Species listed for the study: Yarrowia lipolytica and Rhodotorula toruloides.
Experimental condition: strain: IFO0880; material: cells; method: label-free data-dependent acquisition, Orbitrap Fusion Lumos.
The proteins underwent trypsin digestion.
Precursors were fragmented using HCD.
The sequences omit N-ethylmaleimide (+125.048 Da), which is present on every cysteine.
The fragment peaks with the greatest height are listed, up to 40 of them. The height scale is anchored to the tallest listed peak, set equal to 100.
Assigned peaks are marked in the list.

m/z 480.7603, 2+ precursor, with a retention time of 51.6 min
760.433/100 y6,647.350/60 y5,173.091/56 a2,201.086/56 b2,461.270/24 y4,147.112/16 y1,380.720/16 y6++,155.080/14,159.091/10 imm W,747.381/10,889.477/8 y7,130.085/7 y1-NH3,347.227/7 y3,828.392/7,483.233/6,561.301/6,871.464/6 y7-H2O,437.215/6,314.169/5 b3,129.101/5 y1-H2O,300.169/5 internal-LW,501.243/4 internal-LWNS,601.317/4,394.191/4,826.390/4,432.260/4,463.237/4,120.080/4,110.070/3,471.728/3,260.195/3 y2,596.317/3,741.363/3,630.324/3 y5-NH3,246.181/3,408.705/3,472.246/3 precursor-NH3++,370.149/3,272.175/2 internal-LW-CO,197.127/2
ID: AELWNSIK, almost certain
Mods: none | Formula: C44H69N11O13 | Share of listed intensity explained: 81% | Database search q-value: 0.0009 | Neutral mass: 959.506 Da | Order taken from the database: none